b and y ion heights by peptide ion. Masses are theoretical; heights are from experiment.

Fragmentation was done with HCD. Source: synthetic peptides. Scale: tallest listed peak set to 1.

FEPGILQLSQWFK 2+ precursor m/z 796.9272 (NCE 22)
```text
[658.872, 1.000] y11^2+
[1049.578, 0.070] y8
[277.118, 0.060] b2
[1316.736, 0.060] y11
[544.277, 0.040] b5
[657.361, 0.020] b6
[695.351, 0.020] y5
[808.435, 0.020] y6
[936.494, 0.020] y7
[294.181, 0.010] y2
[785.419, 0.010] b7
[898.503, 0.010] b8
```

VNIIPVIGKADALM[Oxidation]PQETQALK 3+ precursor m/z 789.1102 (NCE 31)
```text
[214.119, 1.000] b2
[963.522, 0.910] y18^2+
[327.203, 0.860] b3
[914.494, 0.450] y8
[865.461, 0.190] y16^2+
[1020.064, 0.120] y19^2+
[1061.530, 0.110] y9
[440.287, 0.100] b4
[457.751, 0.070] y8^2+
[1431.715, 0.070] y13
[780.409, 0.060] y14^2+
[808.919, 0.060] y15^2+
[147.113, 0.050] y1
[689.383, 0.050] y6
[1245.651, 0.050] y11
[1360.678, 0.050] y12
[560.340, 0.040] y5
[914.995, 0.040] y17^2+
[1616.831, 0.040] y15
[260.197, 0.030] y2
[331.234, 0.030] y3
[817.441, 0.030] y7
[1076.606, 0.030] y20^2+
[1174.614, 0.030] y10
[459.293, 0.020] y4
```

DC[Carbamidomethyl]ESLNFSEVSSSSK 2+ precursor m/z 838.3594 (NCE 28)
```text
[1071.495, 1.000] y10
[810.384, 0.790] y8
[276.065, 0.630] b2
[957.452, 0.610] y9
[495.241, 0.540] y5
[1271.611, 0.430] y12
[405.107, 0.350] b3
[492.139, 0.290] b4
[594.309, 0.280] y6
[1184.579, 0.280] y11
[408.209, 0.190] y4
[723.352, 0.180] y7
[866.335, 0.140] b7
[1400.654, 0.130] y13
[321.177, 0.110] y3
[234.145, 0.080] y2
[605.224, 0.080] b5
[719.266, 0.060] b6
[147.113, 0.050] y1
[780.846, 0.020] y14^2+
[1181.478, 0.020] b10
```

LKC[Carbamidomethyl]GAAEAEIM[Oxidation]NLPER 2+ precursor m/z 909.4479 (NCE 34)
```text
[401.214, 1.000] y3
[402.217, 0.725] b3
[242.186, 0.525] b2
[175.119, 0.450] y1
[1088.541, 0.400] y9
[1288.620, 0.350] y11
[628.341, 0.325] y5
[1217.583, 0.312] y10
[1576.709, 0.275] y14
[775.377, 0.250] y6
[1416.679, 0.250] y13
[1417.681, 0.213] b13
[888.461, 0.200] y7
[1017.503, 0.200] y8
[514.298, 0.188] y4
[852.906, 0.150] y15^2+
[530.276, 0.112] b5
[930.435, 0.112] b9
[1359.657, 0.112] y12
[601.313, 0.100] b6
[730.355, 0.075] b7
[801.392, 0.062] b8
[459.238, 0.050] b4
[304.162, 0.038] y2
[1043.519, 0.038] b10
```